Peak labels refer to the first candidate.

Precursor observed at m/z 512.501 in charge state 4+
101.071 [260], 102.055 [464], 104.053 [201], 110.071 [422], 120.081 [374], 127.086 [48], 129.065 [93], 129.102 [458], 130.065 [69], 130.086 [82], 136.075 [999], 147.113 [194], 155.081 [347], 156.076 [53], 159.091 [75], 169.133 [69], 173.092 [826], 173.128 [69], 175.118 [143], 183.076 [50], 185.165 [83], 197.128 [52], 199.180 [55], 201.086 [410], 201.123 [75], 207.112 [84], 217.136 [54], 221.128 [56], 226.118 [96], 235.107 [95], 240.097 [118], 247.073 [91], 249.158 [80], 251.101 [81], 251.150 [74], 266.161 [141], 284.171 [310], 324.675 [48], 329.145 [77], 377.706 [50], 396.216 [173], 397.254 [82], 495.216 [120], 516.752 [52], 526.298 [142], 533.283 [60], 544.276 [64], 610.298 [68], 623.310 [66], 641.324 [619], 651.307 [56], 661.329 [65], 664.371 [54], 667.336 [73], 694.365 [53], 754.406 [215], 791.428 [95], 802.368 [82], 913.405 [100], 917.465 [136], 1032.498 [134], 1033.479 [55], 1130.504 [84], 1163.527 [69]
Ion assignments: y1 +K = 147.113, y2 +H = 284.171, y3 +L = 397.254, y4 +E = 526.298, y5 +D = 641.324, y6 +I = 754.406, y6++ = 377.706, y7 +Y = 917.465, y8 +D = 1032.498, y8++ = 516.752, y9 +M = 1163.527, b2 +AE = 201.086, b3 +Q = 329.145, b10 = 1130.504, y1-H2O = 129.102, y1-NH3 = 130.086, y2-H2O = 266.161, y5-H2O = 623.310, b2-H2O = 183.076, a2 = 173.092, int MD = 247.073, int LH = 251.150, int DELH = 495.216, imm. Q = 101.071, imm. E = 102.055, imm. M = 104.053, imm. H = 110.071, imm. Y = 136.075
Rank 1: AEQAENKLMDYIDELHK 99%
PTMs: none
Theoretical neutral mass: 2045.9728 Da
Source protein: Leucine-rich repeat and coiled-coil domain-containing protein 1 (LRRCC1, Q9C099)
Residues: 440-456
Taxon: Homo sapiens

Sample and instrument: This sample is of Homo sapiens origin. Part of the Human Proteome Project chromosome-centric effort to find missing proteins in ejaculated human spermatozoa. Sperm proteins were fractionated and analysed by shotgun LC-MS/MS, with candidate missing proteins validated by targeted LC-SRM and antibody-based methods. Experimental condition: material: ejaculated spermatozoa. Proteins were subjected to digestion with trypsin. Tandem mass spectra were obtained by HCD.